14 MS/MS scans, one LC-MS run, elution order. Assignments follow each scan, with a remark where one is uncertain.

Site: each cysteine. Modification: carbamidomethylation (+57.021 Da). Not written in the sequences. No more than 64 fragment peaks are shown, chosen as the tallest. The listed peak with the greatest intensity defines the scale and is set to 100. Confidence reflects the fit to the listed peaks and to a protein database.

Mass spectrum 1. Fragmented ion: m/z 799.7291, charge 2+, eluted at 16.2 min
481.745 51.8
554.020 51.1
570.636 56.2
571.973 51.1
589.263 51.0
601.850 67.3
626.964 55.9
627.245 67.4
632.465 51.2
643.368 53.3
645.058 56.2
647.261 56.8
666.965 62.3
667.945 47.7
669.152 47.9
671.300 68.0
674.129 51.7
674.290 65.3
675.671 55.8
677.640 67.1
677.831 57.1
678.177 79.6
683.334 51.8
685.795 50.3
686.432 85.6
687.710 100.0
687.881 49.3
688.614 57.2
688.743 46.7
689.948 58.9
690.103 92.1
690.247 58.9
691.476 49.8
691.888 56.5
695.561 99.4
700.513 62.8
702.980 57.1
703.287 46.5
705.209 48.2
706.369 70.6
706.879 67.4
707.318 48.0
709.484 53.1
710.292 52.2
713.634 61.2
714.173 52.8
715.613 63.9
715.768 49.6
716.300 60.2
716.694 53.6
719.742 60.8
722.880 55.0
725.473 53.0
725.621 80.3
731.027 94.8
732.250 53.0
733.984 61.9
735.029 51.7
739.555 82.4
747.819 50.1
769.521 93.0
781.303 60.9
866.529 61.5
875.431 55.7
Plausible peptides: no confident match

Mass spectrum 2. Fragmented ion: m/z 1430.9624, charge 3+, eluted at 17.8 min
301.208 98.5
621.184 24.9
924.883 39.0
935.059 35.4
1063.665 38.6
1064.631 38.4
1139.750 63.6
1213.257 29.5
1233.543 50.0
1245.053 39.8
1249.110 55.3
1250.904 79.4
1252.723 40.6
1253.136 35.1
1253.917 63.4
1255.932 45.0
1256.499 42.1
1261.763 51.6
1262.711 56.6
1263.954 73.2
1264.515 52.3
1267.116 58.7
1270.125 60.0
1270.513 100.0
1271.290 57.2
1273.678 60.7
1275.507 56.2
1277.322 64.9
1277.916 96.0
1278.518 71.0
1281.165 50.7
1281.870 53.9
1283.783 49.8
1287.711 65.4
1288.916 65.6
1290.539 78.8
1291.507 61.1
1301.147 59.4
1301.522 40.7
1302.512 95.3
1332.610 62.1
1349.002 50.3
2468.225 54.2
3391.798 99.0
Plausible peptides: no peptide assigned

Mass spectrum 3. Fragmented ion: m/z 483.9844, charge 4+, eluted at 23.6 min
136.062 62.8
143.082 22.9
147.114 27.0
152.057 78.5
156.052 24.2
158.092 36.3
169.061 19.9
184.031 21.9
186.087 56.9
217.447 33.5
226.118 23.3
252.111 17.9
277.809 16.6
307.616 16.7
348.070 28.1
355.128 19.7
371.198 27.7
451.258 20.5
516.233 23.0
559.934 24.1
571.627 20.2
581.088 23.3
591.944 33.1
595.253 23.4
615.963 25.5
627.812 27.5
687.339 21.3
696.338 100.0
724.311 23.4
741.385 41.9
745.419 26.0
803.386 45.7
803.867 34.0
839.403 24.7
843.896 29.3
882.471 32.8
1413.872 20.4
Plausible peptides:
- AANADVHNEEHENLNKK (highly likely)
Modifications: none | Formula: C79H125N27O30 | Intensity explained: 26% | Backbone bonds with an ion: 7 of 16
Annotation:
136.062 62.8 "n/a"
143.082 22.9 "b2"
147.114 27.0 "y1"
152.057 78.5 "n/a"
156.052 24.2 "n/a"
158.092 36.3 "n/a"
169.061 19.9 "n/a"
184.031 21.9 "n/a"
186.087 56.9 "n/a"
217.447 33.5 "n/a"
226.118 23.3 "n/a"
252.111 17.9 "n/a"
277.809 16.6 "n/a"
307.616 16.7 "n/a"
348.070 28.1 "n/a"
355.128 19.7 "n/a"
371.198 27.7 "n/a"
451.258 20.5 "n/a"
516.233 23.0 "n/a"
559.934 24.1 "n/a"
571.627 20.2 "n/a"
581.088 23.3 "n/a"
591.944 33.1 "n/a"
595.253 23.4 "n/a"
615.963 25.5 "n/a"
627.812 27.5 "y10 2+"
687.339 21.3 "y11-H2O 2+"
696.338 100.0 "y11 2+"
724.311 23.4 "n/a"
741.385 41.9 "n/a"
745.419 26.0 "y6"
803.386 45.7 "y13 2+"
803.867 34.0 "n/a"
839.403 24.7 "n/a"
843.896 29.3 "n/a"
882.471 32.8 "y7"
1413.872 20.4 "n/a"

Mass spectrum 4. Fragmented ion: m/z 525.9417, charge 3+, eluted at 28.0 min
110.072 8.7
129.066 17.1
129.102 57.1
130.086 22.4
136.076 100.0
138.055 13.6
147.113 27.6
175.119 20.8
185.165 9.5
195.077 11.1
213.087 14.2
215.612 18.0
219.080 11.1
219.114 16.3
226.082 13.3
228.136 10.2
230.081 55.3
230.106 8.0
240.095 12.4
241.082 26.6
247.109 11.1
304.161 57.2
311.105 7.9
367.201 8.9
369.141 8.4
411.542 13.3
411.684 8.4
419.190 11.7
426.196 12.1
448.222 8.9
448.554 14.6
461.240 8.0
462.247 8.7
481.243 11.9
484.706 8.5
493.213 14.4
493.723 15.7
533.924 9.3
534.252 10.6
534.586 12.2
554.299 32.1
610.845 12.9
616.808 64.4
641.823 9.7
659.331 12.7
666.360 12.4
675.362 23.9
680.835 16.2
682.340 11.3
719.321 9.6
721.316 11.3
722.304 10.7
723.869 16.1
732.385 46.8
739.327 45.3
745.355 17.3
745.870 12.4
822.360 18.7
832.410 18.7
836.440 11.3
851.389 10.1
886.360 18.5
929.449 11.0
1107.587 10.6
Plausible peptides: not identified

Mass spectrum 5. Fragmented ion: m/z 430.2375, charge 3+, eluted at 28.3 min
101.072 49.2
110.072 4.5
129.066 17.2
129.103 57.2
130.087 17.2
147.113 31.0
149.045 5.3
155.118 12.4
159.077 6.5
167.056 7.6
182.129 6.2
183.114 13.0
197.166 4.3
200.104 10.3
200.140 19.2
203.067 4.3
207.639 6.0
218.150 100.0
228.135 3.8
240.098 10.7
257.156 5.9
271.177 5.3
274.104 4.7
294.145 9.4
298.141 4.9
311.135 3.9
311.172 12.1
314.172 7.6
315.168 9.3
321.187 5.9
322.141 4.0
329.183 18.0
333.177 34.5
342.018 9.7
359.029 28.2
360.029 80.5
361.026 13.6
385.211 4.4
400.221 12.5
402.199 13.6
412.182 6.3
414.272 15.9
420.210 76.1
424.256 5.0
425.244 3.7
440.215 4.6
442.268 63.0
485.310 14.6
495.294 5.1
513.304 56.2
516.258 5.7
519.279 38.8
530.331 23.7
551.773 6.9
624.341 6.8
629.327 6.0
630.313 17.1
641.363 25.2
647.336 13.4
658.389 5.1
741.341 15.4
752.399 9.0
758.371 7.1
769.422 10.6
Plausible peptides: unassigned

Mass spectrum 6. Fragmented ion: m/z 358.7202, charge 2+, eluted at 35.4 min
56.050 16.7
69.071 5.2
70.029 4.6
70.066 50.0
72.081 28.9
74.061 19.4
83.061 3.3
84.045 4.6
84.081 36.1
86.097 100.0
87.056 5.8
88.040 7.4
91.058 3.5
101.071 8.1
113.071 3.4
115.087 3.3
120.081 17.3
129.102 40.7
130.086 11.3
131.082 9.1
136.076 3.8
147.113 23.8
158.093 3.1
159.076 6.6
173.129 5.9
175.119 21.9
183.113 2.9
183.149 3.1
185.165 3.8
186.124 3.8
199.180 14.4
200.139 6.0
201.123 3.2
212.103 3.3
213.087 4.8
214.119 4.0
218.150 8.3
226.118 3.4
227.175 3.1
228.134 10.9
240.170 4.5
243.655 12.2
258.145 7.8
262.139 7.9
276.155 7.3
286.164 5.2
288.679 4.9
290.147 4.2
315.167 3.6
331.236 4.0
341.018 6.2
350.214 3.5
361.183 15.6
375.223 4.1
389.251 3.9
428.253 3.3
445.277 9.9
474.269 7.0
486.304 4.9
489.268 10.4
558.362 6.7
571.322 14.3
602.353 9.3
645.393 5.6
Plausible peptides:
- ASINLAK (almost certain)
Modifications: none | Formula: C31H57N9O10 | Intensity explained: 41% | Backbone bonds with an ion: 6 of 6
Annotation:
56.050 16.7 "n/a"
69.071 5.2 "n/a"
70.029 4.6 "n/a"
70.066 50.0 "n/a"
72.081 28.9 "n/a"
74.061 19.4 "n/a"
83.061 3.3 "n/a"
84.045 4.6 "n/a"
84.081 36.1 "K-NH3 immonium"
86.097 100.0 "L/I immonium"
87.056 5.8 "N immonium"
88.040 7.4 "n/a"
91.058 3.5 "n/a"
101.071 8.1 "n/a"
113.071 3.4 "n/a"
115.087 3.3 "n/a"
120.081 17.3 "n/a"
129.102 40.7 "y1-H2O"
130.086 11.3 "y1-NH3"
131.082 9.1 "a2"
136.076 3.8 "n/a"
147.113 23.8 "y1"
158.093 3.1 "n/a"
159.076 6.6 "b2"
173.129 5.9 "n/a"
175.119 21.9 "n/a"
183.113 2.9 "n/a"
183.149 3.1 "n/a"
185.165 3.8 "n/a"
186.124 3.8 "n/a"
199.180 14.4 "n/a"
200.139 6.0 "y2-H2O"
201.123 3.2 "y2-NH3"
212.103 3.3 "n/a"
213.087 4.8 "n/a"
214.119 4.0 "n/a"
218.150 8.3 "y2"
226.118 3.4 "n/a"
227.175 3.1 "n/a"
228.134 10.9 "n/a"
240.170 4.5 "n/a"
243.655 12.2 "n/a"
258.145 7.8 "n/a"
262.139 7.9 "n/a"
276.155 7.3 "n/a"
286.164 5.2 "n/a"
288.679 4.9 "n/a"
290.147 4.2 "n/a"
315.167 3.6 "int SIN"
331.236 4.0 "y3"
341.018 6.2 "n/a"
350.214 3.5 "n/a"
361.183 15.6 "n/a"
375.223 4.1 "n/a"
389.251 3.9 "n/a"
428.253 3.3 "y4-NH3"
445.277 9.9 "y4"
474.269 7.0 "n/a"
486.304 4.9 "n/a"
489.268 10.4 "n/a"
558.362 6.7 "y5"
571.322 14.3 "n/a"
602.353 9.3 "n/a"
645.393 5.6 "y6"

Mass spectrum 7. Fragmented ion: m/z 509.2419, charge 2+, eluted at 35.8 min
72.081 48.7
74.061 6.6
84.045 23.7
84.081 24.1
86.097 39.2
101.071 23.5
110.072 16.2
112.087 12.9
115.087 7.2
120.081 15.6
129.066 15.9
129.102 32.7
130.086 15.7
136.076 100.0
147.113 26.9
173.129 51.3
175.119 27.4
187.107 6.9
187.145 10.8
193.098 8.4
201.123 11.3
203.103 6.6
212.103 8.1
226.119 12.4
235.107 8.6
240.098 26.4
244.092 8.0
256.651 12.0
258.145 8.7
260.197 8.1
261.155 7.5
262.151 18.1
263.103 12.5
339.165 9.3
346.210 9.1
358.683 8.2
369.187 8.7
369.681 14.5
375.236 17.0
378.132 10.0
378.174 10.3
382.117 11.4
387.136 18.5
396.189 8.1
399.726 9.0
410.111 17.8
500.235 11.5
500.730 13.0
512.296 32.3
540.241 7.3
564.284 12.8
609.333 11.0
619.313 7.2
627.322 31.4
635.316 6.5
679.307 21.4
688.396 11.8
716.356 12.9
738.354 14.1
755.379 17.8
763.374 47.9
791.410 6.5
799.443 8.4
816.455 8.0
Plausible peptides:
- SDVPTVEDR (about even)
Annotation:
72.081 48.7 "V immonium"
74.061 6.6 "T immonium"
84.045 23.7 "E-H2O immonium"
84.081 24.1 "n/a"
86.097 39.2 "n/a"
101.071 23.5 "n/a"
110.072 16.2 "n/a"
112.087 12.9 "R-NH3 immonium"
115.087 7.2 "n/a"
120.081 15.6 "n/a"
129.066 15.9 "n/a"
129.102 32.7 "n/a"
130.086 15.7 "n/a"
136.076 100.0 "n/a"
147.113 26.9 "n/a"
173.129 51.3 "n/a"
175.119 27.4 "y1"
187.107 6.9 "n/a"
187.145 10.8 "n/a"
193.098 8.4 "n/a"
201.123 11.3 "n/a"
203.103 6.6 "n/a"
212.103 8.1 "n/a"
226.119 12.4 "n/a"
235.107 8.6 "n/a"
240.098 26.4 "n/a"
244.092 8.0 "n/a"
256.651 12.0 "n/a"
258.145 8.7 "n/a"
260.197 8.1 "n/a"
261.155 7.5 "n/a"
262.151 18.1 "n/a"
263.103 12.5 "n/a"
339.165 9.3 "n/a"
346.210 9.1 "n/a"
358.683 8.2 "y6 2+"
369.187 8.7 "n/a"
369.681 14.5 "n/a"
375.236 17.0 "n/a"
378.132 10.0 "n/a"
378.174 10.3 "n/a"
382.117 11.4 "n/a"
387.136 18.5 "n/a"
396.189 8.1 "n/a"
399.726 9.0 "n/a"
410.111 17.8 "n/a"
500.235 11.5 "b5"
500.730 13.0 "parent-NH3 2+"
512.296 32.3 "n/a"
540.241 7.3 "n/a"
564.284 12.8 "n/a"
609.333 11.0 "n/a"
619.313 7.2 "y5"
627.322 31.4 "n/a"
635.316 6.5 "n/a"
679.307 21.4 "n/a"
688.396 11.8 "n/a"
716.356 12.9 "y6"
738.354 14.1 "n/a"
755.379 17.8 "n/a"
763.374 47.9 "n/a"
791.410 6.5 "n/a"
799.443 8.4 "n/a"
816.455 8.0 "n/a"

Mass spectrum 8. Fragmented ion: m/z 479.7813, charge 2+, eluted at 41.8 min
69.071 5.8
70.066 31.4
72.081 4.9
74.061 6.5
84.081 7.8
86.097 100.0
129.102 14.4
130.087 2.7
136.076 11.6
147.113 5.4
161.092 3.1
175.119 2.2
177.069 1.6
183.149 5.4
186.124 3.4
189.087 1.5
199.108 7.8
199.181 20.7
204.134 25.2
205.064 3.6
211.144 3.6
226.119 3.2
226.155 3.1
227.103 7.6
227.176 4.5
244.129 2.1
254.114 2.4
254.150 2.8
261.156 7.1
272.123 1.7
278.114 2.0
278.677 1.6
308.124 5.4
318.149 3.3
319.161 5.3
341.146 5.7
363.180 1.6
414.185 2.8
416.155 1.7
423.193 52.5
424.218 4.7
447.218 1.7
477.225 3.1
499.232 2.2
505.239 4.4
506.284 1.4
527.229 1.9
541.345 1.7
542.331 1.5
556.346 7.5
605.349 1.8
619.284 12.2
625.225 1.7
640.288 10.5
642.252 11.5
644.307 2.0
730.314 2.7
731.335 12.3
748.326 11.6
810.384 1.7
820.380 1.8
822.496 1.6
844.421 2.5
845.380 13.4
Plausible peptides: no confident match
Part of the spectrum fits: IPENWDGK, 2+, precursor 479.73. Ions: y1 147.11, y2 204.13, b2 211.14, y3 319.16, y4 505.24, y5 619.28, y6 748.33, y7 845.38

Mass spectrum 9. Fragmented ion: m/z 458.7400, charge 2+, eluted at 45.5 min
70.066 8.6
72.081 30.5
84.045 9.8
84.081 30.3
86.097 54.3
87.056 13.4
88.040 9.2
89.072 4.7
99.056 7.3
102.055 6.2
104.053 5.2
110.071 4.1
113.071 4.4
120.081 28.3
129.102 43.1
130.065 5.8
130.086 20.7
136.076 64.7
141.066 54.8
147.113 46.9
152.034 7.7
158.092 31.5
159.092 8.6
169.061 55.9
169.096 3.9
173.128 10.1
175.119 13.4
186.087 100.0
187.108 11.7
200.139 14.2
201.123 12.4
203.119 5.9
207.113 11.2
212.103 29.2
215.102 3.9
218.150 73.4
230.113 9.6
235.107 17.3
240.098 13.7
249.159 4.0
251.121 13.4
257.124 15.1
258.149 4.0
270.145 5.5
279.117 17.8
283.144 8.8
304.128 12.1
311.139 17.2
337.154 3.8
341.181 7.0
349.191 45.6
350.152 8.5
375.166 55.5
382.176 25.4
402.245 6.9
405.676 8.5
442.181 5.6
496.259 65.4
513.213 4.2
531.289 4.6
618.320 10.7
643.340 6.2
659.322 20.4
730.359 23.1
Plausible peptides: none found
Part of the spectrum fits: ANAYFMAK, 2+, precursor 458.22. Ions: y1 147.11, b2 186.09, y2 218.15, b3 257.12, y3 349.19, y4 496.26, y5 659.32, y6 730.36

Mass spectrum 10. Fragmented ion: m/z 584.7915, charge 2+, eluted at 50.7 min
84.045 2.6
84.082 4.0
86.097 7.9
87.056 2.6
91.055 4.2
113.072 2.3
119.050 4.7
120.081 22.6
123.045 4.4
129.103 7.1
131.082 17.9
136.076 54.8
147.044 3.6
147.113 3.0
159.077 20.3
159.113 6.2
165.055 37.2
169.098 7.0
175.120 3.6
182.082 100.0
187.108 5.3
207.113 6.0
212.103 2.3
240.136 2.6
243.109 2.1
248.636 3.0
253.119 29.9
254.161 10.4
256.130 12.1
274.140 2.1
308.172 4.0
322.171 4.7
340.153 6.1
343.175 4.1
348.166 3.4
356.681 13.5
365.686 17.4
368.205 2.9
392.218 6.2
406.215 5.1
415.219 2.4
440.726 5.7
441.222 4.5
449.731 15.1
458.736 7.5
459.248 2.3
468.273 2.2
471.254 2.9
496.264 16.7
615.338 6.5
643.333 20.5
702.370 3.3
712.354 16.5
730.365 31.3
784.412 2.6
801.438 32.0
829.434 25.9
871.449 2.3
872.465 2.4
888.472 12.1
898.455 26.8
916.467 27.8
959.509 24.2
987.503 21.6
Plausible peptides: not identified

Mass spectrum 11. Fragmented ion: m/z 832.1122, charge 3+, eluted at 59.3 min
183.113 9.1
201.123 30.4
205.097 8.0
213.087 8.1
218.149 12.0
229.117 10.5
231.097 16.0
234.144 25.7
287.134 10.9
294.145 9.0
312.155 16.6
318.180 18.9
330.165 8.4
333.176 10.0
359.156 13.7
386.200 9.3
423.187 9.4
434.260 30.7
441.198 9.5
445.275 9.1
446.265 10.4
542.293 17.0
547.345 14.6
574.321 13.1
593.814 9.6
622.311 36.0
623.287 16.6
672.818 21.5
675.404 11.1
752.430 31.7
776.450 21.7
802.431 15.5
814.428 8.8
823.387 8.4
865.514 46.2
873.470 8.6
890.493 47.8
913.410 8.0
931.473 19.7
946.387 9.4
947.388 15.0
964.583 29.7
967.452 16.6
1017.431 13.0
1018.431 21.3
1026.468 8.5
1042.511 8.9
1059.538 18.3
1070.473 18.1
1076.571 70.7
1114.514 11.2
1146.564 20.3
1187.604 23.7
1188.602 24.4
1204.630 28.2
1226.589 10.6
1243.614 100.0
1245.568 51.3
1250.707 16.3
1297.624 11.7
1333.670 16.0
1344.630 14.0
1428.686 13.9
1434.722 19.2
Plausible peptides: unassigned
Part of the spectrum fits: EVTEQWNTQLSLSK, 2+, precursor 831.92. Ions: b2 229.12, y2 234.14, b3 330.17, y4 434.26, y5 547.35, y6 675.40, y7 776.45, y8 890.49, y9 1076.57, y10 1204.63, y11 1333.67, y12 1434.72

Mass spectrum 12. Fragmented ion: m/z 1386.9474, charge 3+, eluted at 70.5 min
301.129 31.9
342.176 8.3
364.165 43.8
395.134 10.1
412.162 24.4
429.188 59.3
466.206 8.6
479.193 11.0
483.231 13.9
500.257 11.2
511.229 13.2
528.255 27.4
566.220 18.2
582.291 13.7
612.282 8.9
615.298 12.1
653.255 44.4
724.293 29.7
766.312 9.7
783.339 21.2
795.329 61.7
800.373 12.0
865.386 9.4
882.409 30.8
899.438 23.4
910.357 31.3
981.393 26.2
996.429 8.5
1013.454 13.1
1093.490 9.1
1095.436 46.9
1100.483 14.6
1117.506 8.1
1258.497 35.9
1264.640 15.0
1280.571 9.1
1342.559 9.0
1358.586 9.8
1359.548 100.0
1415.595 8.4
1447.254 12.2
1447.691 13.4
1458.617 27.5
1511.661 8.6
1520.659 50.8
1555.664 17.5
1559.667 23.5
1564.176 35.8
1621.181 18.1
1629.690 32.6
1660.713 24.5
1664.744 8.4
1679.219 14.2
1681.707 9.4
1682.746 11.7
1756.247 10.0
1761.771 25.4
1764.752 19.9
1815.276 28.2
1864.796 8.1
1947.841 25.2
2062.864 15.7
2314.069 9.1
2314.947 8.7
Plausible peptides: no peptide assigned

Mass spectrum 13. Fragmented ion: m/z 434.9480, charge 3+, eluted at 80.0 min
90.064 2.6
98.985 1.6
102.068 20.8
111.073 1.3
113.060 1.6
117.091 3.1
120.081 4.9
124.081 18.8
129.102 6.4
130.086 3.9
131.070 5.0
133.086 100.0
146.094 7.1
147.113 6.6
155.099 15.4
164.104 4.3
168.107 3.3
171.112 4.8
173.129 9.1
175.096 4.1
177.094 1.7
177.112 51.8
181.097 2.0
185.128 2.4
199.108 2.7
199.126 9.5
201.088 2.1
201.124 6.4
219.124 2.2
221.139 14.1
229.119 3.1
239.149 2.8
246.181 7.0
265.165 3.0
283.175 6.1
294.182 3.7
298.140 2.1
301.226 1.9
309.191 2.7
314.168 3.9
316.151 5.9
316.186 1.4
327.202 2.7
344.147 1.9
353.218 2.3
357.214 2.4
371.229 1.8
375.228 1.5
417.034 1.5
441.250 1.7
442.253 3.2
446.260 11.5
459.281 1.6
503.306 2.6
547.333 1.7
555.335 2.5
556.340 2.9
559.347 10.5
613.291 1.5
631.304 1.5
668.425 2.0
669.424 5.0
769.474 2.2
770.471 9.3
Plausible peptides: no confident match

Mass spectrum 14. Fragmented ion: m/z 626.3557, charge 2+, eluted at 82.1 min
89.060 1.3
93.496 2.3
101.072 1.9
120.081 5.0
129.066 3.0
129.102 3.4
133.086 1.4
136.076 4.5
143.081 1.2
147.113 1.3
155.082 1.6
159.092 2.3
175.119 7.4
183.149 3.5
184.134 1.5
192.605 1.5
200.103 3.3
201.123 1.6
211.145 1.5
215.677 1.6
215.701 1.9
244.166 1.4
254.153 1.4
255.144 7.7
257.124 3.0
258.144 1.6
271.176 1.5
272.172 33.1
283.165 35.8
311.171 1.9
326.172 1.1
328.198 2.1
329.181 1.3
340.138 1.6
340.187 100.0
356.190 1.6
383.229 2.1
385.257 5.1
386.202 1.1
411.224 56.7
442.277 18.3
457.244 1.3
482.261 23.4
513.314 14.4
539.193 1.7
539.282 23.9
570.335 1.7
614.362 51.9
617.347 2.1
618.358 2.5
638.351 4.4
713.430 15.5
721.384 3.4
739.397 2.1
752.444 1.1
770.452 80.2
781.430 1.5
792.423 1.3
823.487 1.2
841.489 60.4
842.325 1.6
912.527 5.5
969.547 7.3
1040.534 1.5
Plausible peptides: no confident match

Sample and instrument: The sample derives from Segatella baroniae B14. Recorded for this sample: strain: B14; material: cells; medium: M2-B. The proteins underwent trypsin digestion. Fragment spectra were generated by HCD and measured on Q Exactive HF.